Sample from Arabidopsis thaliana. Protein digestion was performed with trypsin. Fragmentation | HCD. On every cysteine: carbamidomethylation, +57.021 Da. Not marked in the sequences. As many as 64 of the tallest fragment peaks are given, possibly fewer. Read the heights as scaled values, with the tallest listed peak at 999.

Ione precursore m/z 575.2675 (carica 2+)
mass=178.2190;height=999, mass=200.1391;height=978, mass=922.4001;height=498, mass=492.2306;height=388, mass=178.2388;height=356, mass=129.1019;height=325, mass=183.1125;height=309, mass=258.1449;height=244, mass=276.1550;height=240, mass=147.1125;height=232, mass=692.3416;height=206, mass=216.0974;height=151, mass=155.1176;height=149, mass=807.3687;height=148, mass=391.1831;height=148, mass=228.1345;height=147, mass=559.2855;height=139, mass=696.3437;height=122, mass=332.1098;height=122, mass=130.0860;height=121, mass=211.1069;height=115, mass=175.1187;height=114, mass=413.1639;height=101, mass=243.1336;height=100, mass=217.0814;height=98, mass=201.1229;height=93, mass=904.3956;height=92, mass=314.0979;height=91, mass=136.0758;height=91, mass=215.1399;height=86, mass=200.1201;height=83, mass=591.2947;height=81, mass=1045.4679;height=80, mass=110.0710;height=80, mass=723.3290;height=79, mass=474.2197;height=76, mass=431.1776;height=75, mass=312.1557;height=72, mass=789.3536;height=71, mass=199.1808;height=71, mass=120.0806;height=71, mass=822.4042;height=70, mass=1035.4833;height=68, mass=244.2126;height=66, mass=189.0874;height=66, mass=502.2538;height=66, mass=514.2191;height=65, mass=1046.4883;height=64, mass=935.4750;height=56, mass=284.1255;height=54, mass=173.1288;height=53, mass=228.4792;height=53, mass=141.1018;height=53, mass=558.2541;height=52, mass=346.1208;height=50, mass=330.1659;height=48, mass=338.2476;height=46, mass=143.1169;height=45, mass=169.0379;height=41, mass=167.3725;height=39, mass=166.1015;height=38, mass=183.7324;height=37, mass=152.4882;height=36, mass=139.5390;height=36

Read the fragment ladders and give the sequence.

In neutral form, the 2+ precursor at m/z 575.2675 has a mass of 1148.520 Da.

In the y series, reading runs from the C-terminus and begins at water plus a proton (19.018):
y1 147.1125: +128.0947 = K
y2 276.1550: +129.0425 = E
y3 391.1831: +115.0281 = D
y4 492.2306: +101.0475 = T
y5 591.2947: +99.0641 = V
y6 692.3416: +101.0469 = T
y7 807.3687: +115.0271 = D
y8 922.4001: +115.0314 = D
y9 1035.4833: +113.0832 = L/I
Remaining mass between the last y ion and MH+: 114.04 = N

The spectrum is assigned to NLDDTVTDEK, calculated mass 1148.520 Da. These steps cannot tell L from I.

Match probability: 99%
Annotated peaks: y1 (147.1125), y2 (276.1550), y3 (391.1831), y4 (492.2306), y5 (591.2947), y6 (692.3416), y7 (807.3687), y8 (922.4001), y9 (1035.4833), b2 (228.1345), y1-H2O (129.1019), y1-NH3 (130.0860), y2-H2O (258.1449), y4-H2O (474.2197), y7-H2O (789.3536), y8-H2O (904.3956), b2-NH3 (211.1069), a2 (200.1391), internal-TV-CO (173.1288), internal-TV-H2O (183.1125), internal-DT-CO (189.0874), internal-TV (201.1229), internal-DT (217.0814), internal-DDT-H2O (314.0979), internal-DDT (332.1098), internal-DDTV (431.1776)